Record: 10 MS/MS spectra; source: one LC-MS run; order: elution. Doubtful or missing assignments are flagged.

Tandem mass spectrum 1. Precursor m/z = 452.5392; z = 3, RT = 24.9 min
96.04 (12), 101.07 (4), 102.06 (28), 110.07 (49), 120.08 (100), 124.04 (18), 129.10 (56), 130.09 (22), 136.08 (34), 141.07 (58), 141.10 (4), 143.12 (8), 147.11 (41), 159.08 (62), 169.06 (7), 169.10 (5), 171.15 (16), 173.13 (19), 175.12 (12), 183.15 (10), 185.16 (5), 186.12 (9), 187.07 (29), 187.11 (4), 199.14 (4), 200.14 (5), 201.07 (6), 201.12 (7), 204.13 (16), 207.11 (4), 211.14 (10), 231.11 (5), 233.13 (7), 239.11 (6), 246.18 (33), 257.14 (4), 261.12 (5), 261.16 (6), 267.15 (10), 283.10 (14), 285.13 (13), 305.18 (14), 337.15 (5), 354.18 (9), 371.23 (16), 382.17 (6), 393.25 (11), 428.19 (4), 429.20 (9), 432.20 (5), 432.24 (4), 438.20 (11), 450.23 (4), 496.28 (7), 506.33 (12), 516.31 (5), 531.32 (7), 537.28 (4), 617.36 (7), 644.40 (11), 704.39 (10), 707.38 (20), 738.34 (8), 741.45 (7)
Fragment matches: imm(E) = 102.06, imm(H) = 110.07, imm(F) = 120.08, y(1)-H2O = 129.10, y(1)-NH3 = 130.09, y(1) = 147.11, a(2) = 159.08, b(2)-H2O = 169.06, y(2)-H2O = 186.12, b(2) = 187.07, y(2)-NH3 = 187.11, y(2) = 204.13, y(3) = 305.18, y(7)-H2O++ = 429.20, FFH internal = 432.20, y(7)++ = 438.20, y(6) = 738.34
First choice: GEFFHTNW(diox)TGK (0.85)

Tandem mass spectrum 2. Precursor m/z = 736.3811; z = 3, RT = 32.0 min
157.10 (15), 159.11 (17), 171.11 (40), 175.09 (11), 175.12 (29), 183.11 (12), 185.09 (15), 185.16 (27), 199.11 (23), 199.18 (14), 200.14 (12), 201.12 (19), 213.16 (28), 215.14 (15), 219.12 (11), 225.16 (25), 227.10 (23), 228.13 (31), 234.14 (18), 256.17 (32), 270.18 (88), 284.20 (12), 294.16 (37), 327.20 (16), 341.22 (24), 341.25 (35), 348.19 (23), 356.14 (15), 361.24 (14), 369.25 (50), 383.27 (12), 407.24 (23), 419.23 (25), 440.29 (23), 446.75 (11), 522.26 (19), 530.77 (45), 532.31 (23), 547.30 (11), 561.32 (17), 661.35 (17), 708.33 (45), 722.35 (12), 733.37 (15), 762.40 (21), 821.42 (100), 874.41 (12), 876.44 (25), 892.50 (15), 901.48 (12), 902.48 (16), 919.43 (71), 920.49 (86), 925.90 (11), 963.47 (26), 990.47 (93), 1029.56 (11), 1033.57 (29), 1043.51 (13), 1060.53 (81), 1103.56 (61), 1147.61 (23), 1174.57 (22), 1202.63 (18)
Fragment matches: b(2) = 157.10, PS internal = 185.09, LV-CO internal = 185.16, LN-CO internal = 200.14, LV internal = 213.16, LN internal = 228.13, y(2) = 234.14, b(3) = 294.16, VLN internal = 327.20, y(3) = 348.19, b(4) = 407.24, y(4) = 419.23, LVLN internal = 440.29, b(5) = 522.26, y(10)++ = 530.77, y(5) = 532.31, y(6) = 661.35, b(7) = 708.33, y(7) = 762.40, b(8) = 821.42, y(8) = 876.44, b(9)-H2O = 902.48, y(9) = 963.47, b(10) = 1033.57, y(10)-NH3 = 1043.51, y(10) = 1060.53, b(11) = 1147.61, y(11) = 1174.57
First choice: VGHIN(deam)GELVLNPSNTELANSK (0.98)

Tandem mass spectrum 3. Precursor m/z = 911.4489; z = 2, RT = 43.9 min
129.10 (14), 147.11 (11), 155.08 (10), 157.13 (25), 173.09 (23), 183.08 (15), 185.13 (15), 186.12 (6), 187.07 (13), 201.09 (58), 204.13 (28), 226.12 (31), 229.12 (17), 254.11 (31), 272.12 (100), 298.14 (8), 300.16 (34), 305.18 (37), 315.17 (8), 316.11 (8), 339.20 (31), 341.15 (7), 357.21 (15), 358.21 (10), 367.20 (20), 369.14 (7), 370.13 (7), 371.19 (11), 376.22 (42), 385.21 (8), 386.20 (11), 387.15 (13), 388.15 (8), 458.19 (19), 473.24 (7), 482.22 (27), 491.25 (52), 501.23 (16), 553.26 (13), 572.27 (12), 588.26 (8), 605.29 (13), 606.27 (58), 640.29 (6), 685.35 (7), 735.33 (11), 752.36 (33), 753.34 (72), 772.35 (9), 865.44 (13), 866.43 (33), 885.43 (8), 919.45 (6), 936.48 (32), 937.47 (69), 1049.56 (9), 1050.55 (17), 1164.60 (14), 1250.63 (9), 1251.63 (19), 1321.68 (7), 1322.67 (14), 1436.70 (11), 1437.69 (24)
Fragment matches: y(1)-H2O = 129.10, y(1) = 147.11, AI-CO internal = 157.13, a(2) = 173.09, b(2)-H2O = 183.08, AI internal = 185.13, y(2)-H2O = 186.12, DA internal = 187.07, b(2) = 201.09, y(2) = 204.13, ID internal = 229.12, b(3)-H2O = 254.11, b(3) = 272.12, AID internal = 300.16, y(3) = 305.18, SNI internal = 315.17, a(4) = 357.21, y(4)-H2O = 358.21, b(4)-H2O = 367.20, AAID internal = 371.19, y(4) = 376.22, b(4) = 385.21, ASNI internal = 386.20, DASN internal = 388.15, y(5)-H2O = 473.24, b(5)-H2O = 482.22, y(5) = 491.25, b(6)-H2O = 553.26, y(6)-H2O = 588.26, y(6) = 606.27, b(7)-H2O = 640.29, y(7)-H2O = 735.33, y(7) = 753.34, b(8) = 772.35, y(8) = 866.43, b(9) = 885.43, y(9)-H2O = 919.45, y(9) = 937.47, y(10) = 1050.55, y(11) = 1164.60, y(12) = 1251.63, y(13) = 1322.67, y(14) = 1437.69
First choice: EAAIDASNIAIFN(deam)DATGK (0.98)

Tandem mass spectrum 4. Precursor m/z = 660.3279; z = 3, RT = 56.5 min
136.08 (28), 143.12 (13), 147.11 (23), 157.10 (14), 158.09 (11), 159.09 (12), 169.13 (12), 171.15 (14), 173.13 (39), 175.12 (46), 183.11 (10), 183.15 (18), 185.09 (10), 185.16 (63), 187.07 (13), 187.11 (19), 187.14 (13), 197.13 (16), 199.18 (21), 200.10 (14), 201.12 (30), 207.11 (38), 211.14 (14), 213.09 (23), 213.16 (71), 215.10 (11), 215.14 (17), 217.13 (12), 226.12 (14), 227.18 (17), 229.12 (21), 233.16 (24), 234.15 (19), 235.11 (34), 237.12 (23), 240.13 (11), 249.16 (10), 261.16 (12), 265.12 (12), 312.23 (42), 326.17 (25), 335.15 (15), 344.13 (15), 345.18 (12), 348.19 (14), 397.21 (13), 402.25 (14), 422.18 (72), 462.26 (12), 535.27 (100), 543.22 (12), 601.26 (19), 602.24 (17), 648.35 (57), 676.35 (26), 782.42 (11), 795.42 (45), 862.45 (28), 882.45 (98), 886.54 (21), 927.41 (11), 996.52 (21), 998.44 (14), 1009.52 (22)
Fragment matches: y(1)-NH3 = 158.09, y(1) = 175.12, PLD internal = 326.17, y(2) = 335.15, SFI internal = 348.19, PLDA internal = 397.21, y(3) = 422.18, y(4) = 535.27, b(5) = 602.24, y(5) = 648.35, y(6) = 795.42, y(7) = 882.45, b(8) = 927.41, b(9) = 998.44
First choice: DDKN(deam)QPLDAVSFILSC(cam)R (0.55); or DDKNQ(deam)PLDAVSFILSC(cam)R (0.25)
Same sequence; the site is what is uncertain.

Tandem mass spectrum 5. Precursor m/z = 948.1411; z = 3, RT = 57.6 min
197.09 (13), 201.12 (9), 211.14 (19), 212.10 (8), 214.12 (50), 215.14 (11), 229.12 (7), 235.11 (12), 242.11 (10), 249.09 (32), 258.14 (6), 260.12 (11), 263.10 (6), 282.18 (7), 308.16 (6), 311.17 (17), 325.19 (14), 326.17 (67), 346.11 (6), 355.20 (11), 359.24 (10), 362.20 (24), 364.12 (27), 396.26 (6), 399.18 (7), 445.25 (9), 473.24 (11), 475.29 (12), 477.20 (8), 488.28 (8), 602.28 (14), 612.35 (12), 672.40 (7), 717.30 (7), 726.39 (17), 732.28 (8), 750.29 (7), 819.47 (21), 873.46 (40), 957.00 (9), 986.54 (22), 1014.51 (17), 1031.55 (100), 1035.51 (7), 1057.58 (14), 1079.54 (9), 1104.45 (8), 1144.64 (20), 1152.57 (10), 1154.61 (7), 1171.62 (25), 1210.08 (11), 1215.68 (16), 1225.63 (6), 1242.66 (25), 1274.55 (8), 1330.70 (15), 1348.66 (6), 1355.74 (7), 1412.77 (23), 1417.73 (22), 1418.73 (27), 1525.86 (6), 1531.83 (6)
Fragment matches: b(2)-NH3 = 197.09, b(2) = 214.12, y(2)-NH3 = 258.14, b(3) = 311.17, NPI internal = 325.19, PID internal = 326.17, y(3) = 362.20, FNH internal = 399.18, PIDF internal = 473.24, y(4) = 475.29, PIDFE internal = 602.28, y(5) = 612.35, PIDFEN(deam) internal = 717.30, y(6) = 726.39, y(7) = 873.46, y(18)++ = 957.00, y(8) = 986.54, y(19)++ = 1014.51, y(9) = 1057.58, y(21)++ = 1152.57, y(10) = 1171.62, y(22)++ = 1210.08, y(11)-NH3 = 1225.63, y(11) = 1242.66, b(25)++ = 1348.66, y(12) = 1355.74, y(13) = 1412.77, y(14) = 1525.86
First choice: VNPIDFEN(deam)SEGNLGLANAIFNHLSQK (0.90); or VNPIDFENSEGN(deam)LGLANAIFNHLSQK (0.05)
Same sequence; the site is what is uncertain.

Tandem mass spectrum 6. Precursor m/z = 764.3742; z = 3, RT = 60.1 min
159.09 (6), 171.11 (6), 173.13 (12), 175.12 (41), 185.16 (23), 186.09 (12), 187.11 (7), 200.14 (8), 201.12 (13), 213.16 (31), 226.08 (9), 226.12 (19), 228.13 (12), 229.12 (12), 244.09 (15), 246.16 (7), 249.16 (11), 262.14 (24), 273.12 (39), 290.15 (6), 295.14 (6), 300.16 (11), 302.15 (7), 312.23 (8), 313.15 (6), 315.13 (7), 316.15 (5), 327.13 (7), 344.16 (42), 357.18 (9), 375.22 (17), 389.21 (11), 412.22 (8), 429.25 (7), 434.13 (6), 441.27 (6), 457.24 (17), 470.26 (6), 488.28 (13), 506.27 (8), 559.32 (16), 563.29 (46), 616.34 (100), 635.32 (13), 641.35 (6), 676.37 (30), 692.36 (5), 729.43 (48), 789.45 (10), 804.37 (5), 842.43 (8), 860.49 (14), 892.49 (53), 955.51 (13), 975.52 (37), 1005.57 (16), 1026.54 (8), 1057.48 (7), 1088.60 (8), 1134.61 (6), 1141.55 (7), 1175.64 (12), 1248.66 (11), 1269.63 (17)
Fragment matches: y(2) = 262.14, b(3) = 273.12, PQS-H2O internal = 295.14, AID internal = 300.16, LGM internal = 302.15, PQS internal = 313.15, SID internal = 316.15, b(4)-NH3 = 327.13, b(4) = 344.16, AIDG internal = 357.18, y(3) = 375.22, a(5) = 429.25, b(5) = 457.24, y(4) = 506.27, y(5) = 563.29, y(6) = 676.37, y(13)-NH3++ = 692.36, y(7) = 789.45, y(8) = 860.49, y(9) = 975.52, y(10) = 1088.60, y(11) = 1175.64
First choice: SGQAIDGM(ox)GGPQSIDAILGMLDK with an M+1 precursor (0.98)

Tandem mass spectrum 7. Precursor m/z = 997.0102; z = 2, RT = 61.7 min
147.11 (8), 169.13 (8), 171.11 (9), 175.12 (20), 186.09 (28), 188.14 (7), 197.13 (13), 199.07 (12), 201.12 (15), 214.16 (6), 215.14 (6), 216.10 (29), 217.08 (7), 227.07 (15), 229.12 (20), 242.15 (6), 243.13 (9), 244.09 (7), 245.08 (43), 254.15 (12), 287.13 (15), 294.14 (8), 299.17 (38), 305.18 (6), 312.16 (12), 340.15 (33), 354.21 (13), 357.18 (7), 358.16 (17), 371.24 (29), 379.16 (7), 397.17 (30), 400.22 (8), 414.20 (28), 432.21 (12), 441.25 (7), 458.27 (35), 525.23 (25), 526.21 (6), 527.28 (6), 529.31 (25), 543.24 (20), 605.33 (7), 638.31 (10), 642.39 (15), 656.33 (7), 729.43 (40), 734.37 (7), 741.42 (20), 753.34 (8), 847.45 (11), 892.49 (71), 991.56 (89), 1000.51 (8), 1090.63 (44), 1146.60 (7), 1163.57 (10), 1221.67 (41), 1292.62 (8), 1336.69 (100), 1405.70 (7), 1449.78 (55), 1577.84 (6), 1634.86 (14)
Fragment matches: PV-CO internal = 169.13, LG internal = 171.11, y(1) = 175.12, GQ internal = 186.09, PV internal = 197.13, SL internal = 201.12, QI-CO internal = 214.16, a(2) = 217.08, b(2)-H2O = 227.07, DL internal = 229.12, QI internal = 242.15, b(2) = 245.08, LGQ internal = 299.17, b(3)-H2O = 340.15, y(3)-NH3 = 354.21, QID internal = 357.18, b(3) = 358.16, y(3) = 371.24, b(4)-H2O = 397.17, DLGQ internal = 414.20, y(4)-NH3 = 441.25, y(4) = 458.27, b(5)-H2O = 525.23, y(5) = 529.31, b(5) = 543.24, b(6)-H2O = 638.31, y(6) = 642.39, b(6) = 656.33, y(7) = 729.43, b(7)-H2O = 753.34, y(8) = 892.49, y(9) = 991.56, y(10) = 1090.63, y(11) = 1221.67, y(12) = 1336.69, y(13) = 1449.78, y(14) = 1577.84, y(15) = 1634.86
First choice: EDLGQIDMVVYSLASPVR with an M+1 precursor (0.99)

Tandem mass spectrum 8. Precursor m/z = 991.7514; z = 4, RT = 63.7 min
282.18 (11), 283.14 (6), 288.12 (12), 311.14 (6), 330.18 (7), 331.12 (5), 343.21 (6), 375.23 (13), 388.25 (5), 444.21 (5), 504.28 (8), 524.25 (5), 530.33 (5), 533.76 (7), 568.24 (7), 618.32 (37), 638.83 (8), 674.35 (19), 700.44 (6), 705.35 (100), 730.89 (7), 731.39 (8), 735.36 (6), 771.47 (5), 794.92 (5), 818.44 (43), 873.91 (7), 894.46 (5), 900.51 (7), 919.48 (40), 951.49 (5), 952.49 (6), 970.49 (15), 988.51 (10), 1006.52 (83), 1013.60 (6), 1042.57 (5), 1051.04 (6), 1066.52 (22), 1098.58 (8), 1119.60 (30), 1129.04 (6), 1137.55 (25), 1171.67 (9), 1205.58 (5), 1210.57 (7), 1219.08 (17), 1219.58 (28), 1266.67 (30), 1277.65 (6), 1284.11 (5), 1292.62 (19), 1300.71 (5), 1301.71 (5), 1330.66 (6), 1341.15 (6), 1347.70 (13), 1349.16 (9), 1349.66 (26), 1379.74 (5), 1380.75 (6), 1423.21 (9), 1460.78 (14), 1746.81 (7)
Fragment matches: PLA internal = 282.18, YF-CO internal = 283.14, b(3) = 288.12, YF internal = 311.14, SNE internal = 331.12, y(3) = 375.23, ISNE internal = 444.21, y(4) = 504.28, b(5) = 524.25, b(10)++ = 533.76, y(5) = 618.32, b(12)++ = 638.83, b(13)++ = 674.35, y(6) = 705.35, b(14)++ = 730.89, b(14)++ iso1 = 731.39, b(15)++ = 794.92, y(7) = 818.44, b(17)++ = 894.46, y(8) = 919.48, b(9) = 951.49, y(9)-H2O = 988.51, y(9) = 1006.52, b(10) = 1066.52, y(10) = 1119.60, b(22)-NH3++ = 1129.04, b(22)++ = 1137.55, b(23)-NH3++ = 1210.57, b(23)++ = 1219.08, b(23)++ iso1 = 1219.58, y(11) = 1266.67, b(24)-NH3++ = 1284.11, b(24)++ = 1292.62, b(13)-NH3 = 1330.66, b(13) = 1347.70, b(25)++ = 1349.16, b(25)++ iso1 = 1349.66, b(14) = 1460.78
First choice: GTEVHKGELDPLAIQQADENGAYFIFLSTISNELSR with an M+1 precursor (0.99)

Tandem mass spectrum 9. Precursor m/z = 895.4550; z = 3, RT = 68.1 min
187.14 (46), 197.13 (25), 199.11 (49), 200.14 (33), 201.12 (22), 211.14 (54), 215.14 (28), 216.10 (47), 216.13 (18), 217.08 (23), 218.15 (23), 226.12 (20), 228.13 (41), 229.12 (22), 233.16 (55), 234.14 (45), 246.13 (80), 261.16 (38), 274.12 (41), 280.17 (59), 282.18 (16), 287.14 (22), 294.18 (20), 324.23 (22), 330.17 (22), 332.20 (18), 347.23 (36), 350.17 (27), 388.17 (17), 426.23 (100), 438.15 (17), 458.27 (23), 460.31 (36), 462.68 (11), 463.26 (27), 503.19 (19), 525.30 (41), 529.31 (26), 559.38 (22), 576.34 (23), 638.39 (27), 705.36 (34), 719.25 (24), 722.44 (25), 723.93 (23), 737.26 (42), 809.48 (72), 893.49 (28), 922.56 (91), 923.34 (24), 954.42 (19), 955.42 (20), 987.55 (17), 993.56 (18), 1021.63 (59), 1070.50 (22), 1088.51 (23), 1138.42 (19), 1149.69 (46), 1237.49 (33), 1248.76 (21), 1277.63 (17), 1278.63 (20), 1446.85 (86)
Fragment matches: VP internal = 197.13, PT internal = 199.11, LN-CO internal = 200.14, TV internal = 201.12, SQ internal = 216.10, y(2)-H2O = 216.13, LN internal = 228.13, y(2) = 234.14, a(2) = 246.13, b(2) = 274.12, y(3) = 347.23, SYV internal = 350.17, b(3) = 388.17, QVPT internal = 426.23, y(4) = 460.31, VISY internal = 463.26, b(4) = 503.19, PTVQV internal = 525.30, y(5) = 559.38, PTVQVI internal = 638.39, b(6)-H2O = 719.25, y(6) = 722.44, y(13)++ = 723.93, b(6) = 737.26, y(7) = 809.48, y(8) = 922.56, b(7) = 923.34, y(9) = 1021.63, b(9) = 1138.42, y(10) = 1149.69, b(10) = 1237.49, y(11) = 1248.76, y(13) = 1446.85
First choice: C(cam)LNDSM(ox)WSQVPTVQVISYVLLSK with an M+1 precursor (0.99)

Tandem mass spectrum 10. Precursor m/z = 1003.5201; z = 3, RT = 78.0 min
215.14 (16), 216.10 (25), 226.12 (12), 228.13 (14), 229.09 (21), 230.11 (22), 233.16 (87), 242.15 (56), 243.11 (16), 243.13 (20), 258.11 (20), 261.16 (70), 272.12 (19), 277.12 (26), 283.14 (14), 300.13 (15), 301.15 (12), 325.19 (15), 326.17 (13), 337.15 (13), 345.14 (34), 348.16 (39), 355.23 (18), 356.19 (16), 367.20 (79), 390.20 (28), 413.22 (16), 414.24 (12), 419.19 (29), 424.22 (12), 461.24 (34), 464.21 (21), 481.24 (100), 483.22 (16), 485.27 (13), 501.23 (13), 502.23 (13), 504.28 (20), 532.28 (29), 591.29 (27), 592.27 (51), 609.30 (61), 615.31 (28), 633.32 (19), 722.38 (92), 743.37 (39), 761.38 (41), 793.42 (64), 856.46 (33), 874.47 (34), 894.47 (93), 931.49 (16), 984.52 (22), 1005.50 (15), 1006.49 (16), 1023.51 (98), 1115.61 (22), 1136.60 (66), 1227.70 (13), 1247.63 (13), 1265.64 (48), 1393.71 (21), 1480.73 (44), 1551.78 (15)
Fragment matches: EI-CO internal = 215.14, SQ internal = 216.10, LN internal = 228.13, NN internal = 229.09, TQ internal = 230.11, a(2) = 233.16, QI internal = 242.15, QN internal = 243.11, EI internal = 243.13, QE internal = 258.11, b(2) = 261.16, EAA internal = 272.12, FE internal = 277.12, ATQ-H2O internal = 283.14, NNA internal = 300.13, ATQ internal = 301.15, SQE internal = 345.14, FEA internal = 348.16, IGAI internal = 355.23, LQN internal = 356.19, y(3) = 367.20, b(3) = 390.20, LNNA internal = 413.22, ATQI internal = 414.24, FEAA internal = 419.19, b(4) = 461.24, y(4)-NH3 = 464.21, y(4) = 481.24, a(5) = 504.28, b(5) = 532.28, y(5)-NH3 = 592.27, y(5) = 609.30, b(6)-H2O = 615.31, b(6) = 633.32, y(6) = 722.38, b(7)-H2O = 743.37, b(7) = 761.38, y(7) = 793.42, b(8)-H2O = 856.46, b(8) = 874.47, y(8) = 894.47, b(9) = 931.49, b(10)-H2O = 984.52, y(9)-H2O = 1005.50, y(9)-NH3 = 1006.49, y(9) = 1023.51, b(11) = 1115.61, y(10) = 1136.60, y(11)-H2O = 1247.63, y(11) = 1265.64, y(12) = 1393.71, y(13) = 1480.73, y(14) = 1551.78
First choice: LFEAATQIGAILNNASQEIETALQNYGK with an M+1 precursor (0.95)

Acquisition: organism=Aliivibrio salmonicida LFI1238. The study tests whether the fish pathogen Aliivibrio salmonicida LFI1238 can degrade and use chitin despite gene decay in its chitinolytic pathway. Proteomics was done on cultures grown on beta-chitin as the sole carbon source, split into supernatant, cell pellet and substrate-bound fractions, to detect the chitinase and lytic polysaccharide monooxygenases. Recorded for this sample: strain: LFI1238; medium: minimal medium with 1% beta-chitin as sole carbon source; time: mid-exponential phase. The proteins underwent trypsin digestion. The instrument in this experiment was Q Exactive; ions were fragmented by HCD.